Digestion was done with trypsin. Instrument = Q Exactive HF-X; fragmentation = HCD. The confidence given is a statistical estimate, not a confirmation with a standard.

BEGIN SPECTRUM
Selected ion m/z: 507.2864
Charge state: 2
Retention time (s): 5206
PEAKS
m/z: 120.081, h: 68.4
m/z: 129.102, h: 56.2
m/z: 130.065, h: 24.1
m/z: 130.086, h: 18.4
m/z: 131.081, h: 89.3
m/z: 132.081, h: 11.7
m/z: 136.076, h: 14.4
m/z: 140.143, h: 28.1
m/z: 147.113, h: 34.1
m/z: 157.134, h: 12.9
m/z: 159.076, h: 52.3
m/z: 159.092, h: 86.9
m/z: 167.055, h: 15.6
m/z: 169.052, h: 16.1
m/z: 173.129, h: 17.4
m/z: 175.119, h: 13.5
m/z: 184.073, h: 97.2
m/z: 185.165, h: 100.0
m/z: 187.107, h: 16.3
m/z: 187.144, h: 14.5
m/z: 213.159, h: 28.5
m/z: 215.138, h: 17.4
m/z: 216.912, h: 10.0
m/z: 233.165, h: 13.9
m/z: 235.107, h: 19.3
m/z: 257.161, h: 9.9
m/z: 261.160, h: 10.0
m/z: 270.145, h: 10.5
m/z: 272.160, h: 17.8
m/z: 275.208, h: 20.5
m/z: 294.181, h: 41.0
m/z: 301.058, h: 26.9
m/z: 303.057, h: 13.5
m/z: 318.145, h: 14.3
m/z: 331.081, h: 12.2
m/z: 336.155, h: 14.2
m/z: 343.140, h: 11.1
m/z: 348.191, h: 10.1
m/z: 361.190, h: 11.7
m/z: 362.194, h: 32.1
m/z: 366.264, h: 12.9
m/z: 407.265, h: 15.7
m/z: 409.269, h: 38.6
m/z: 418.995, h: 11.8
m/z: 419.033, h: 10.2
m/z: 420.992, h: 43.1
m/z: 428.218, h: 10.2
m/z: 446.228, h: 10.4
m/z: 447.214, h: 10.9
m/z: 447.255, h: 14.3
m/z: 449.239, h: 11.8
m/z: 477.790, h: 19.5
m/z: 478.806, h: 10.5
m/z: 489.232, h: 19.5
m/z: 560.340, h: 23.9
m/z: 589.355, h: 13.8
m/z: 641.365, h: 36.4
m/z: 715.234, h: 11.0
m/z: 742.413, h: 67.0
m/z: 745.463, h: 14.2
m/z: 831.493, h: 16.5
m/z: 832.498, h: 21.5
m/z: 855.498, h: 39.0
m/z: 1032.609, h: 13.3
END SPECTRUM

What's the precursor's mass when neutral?
The m/z less the proton mass (1.00728), all multiplied by 2, is 1012.558 Da.

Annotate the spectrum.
{"y1 +K": 147.11, "y2 +F": 294.18, "y3 +L": 407.27, "y5 +SF": 641.37, "y6 +T": 742.41, "y7 +L": 855.50, "b2 +SA": 159.08, "b3 +L": 272.16, "y1-H2O": 129.10, "y1-NH3": 130.09, "a2": 131.08, "int TSF-H2O": 318.15, "int TSF": 336.16, "int SFL": 348.19, "int LTSF": 449.24, "immonium F": 120.08}

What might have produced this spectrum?
SALTSFLFK - very high

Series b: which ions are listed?
b2 and b3.